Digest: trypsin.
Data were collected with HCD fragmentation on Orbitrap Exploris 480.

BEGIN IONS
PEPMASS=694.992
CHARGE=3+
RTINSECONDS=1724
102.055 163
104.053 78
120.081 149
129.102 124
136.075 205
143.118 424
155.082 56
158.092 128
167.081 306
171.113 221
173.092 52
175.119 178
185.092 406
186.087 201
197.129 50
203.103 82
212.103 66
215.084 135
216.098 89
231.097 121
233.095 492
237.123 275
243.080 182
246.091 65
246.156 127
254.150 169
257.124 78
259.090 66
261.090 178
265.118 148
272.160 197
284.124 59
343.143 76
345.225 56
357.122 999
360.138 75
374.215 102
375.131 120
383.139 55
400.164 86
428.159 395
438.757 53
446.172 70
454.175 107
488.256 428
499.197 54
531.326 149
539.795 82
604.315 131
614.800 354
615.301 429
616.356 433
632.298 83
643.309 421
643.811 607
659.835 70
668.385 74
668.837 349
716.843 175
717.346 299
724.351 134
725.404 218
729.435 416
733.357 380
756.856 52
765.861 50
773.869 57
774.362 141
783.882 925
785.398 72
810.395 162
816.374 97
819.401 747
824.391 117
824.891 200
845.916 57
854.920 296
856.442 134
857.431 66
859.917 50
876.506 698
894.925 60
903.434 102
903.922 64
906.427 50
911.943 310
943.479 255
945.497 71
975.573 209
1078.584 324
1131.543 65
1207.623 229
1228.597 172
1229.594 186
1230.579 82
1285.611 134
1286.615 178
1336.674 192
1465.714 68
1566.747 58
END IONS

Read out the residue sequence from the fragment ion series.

At charge 3+, a precursor m/z of 694.992 gives a neutral mass of 2081.954 Da.

In the y series, reading runs from the C-terminus and begins at water plus a proton (19.018):
y1 175.119: +156.101 = R
y2 246.156: +71.037 = A
y3 374.215: +128.059 = Q
y4 488.256: +114.041 = N
y5 616.356: +128.100 = K
y6 729.435: +113.079 = L/I
y7 876.506: +147.071 = F
y8 975.573: +99.067 = V
y9 1078.584: +103.011 = C
y10 1207.623: +129.039 = E
y11 1336.674: +129.051 = E
y12 1465.714: +129.040 = E
y13 1566.747: +101.033 = T
MH+ exceeds the last y ion by 516.21, corresponding to a gap of unknown composition

Starting from a proton (1.007), the b series reads from the N-terminus:
b2 261.090: +260.083 = a gap that fits E + M (order open)
b3 375.131: +114.041 = N
b4 446.172: +71.041 = A

Between the cleavages of b 446.172 and y 1566.747, by the precursor mass: 71.05 = A

Putting the steps together: (260.083 Da)NAATEEECVFLKNQAR. This is not a full sequence. Read L as L or I.

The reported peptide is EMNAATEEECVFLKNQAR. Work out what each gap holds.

EM weighs 260.083, for the gap of 260.083.
Peptide mass: 2081.951 Da (calculated).

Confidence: 99%
Peak labels:
102.055 a1
104.053 imm. M
120.081 imm. F
155.082 int(AT-18)
158.092 y1-17
173.092 int(AT)
175.119 y1
186.087 int(NA)
203.103 int(TE-28)
231.097 int(TE)
233.095 a2
243.080 b2-18
246.091 int(MN)
246.156 y2
257.124 int(NAA)
261.090 b2
357.122 b3-18
360.138 int(TEE)
374.215 y3
375.131 b3
428.159 b4-18
438.757 y7^2+
446.172 b4
488.256 y4
499.197 b5-18
539.795 y9^2+
604.315 y10^2+
616.356 y5
659.835 y11-18^2+
668.837 y11^2+
724.351 y12-18^2+
729.435 y6
733.357 y12^2+
783.882 y13^2+
810.395 y14-18^2+
819.401 y14^2+
845.916 y15-18^2+
854.920 y15^2+
876.506 y7
903.434 y16-17^2+
911.943 y16^2+
975.573 y8
1078.584 y9
1207.623 y10
1336.674 y11
1465.714 y12
1566.747 y13
Further peaks fit a co-eluting peptide: GITYTNFGPGMSMGHSVVAR/3 at m/z 694.67, with b2 171.113, b3 272.160, y3 345.225, y5 531.326, y6 668.385, y7 725.404, y8 856.442, y9 943.479, y11 1131.543, y12 1228.597, y13 1285.611